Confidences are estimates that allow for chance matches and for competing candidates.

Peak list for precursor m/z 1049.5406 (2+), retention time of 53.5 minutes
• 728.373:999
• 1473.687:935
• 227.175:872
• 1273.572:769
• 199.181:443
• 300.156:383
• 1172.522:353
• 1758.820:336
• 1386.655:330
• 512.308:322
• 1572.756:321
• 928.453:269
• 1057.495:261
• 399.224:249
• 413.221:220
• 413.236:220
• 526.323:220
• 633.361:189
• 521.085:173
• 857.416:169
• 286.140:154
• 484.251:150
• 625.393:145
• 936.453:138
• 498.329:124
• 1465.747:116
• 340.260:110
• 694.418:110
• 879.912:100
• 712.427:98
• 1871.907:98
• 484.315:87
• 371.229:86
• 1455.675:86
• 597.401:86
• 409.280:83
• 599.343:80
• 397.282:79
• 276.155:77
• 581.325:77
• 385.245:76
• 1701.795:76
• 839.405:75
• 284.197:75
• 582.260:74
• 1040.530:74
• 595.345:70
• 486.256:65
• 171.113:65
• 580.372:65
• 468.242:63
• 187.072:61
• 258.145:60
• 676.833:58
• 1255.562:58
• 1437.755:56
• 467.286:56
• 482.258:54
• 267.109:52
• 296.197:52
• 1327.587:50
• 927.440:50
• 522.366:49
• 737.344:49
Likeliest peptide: ILIGEVSLTDEAEPFAHEK
How sure: 99%
PTMs: none; Calculated monoisotopic mass: 2097.0630 Da; Share of listed intensity explained: 81%; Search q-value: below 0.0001; Source protein: Aldehyde-alcohol dehydrogenase (adhE, A0A6L9JRQ6); Protein positions: 318-336; Taxon: Photorhabdus laumondii; Measured neutral mass: 2097.067 Da; Order not fixed by the main ion series: P14-F15, A16-H17, E18-K19
Ions assigned: 728.373 y6+ | 1473.687 y13+ | 227.175 b2+ | 1273.572 y11+ | 199.181 a2+ | 300.156 internal-IGE | 1172.522 y10+ | 1758.820 y16+ | 1386.655 y12+ | 1572.756 y14+ | 928.453 y8+ | 1057.495 y9+ | 399.224 internal-IGEV | 413.236 internal-LIGE | 526.323 b5+ | 857.416 y7+ | 286.140 internal-GEV | 484.251 y4+ | 625.393 b6+ | 936.453 y17++ | 498.329 a5+ | 340.260 b3+ | 694.418 b7-H2O+ | 879.912 y16++ | 712.427 b7+ | 1871.907 y17+ | 1455.675 y13-H2O+ | 597.401 a6+ | 397.282 b4+ | 276.155 y2+ | 1701.795 y15+ | 839.405 y7-H2O+ | 284.197 internal-LIG | 582.260 internal-PFAHE | 1040.530 prec-H2O++ | 171.113 internal-IG | 187.072 internal-GE | 258.145 y2-H2O+ | 1255.562 y11-H2O+ | 267.109 internal-HE | 737.344 y13++

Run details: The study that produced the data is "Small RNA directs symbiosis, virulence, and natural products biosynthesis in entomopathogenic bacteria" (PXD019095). The sample was taken from Photorhabdus laumondii. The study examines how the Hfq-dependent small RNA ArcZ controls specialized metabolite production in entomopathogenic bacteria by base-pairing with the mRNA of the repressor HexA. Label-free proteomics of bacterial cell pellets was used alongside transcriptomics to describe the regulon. Protein cleavage by trypsin. The peptides were measured on Q Exactive.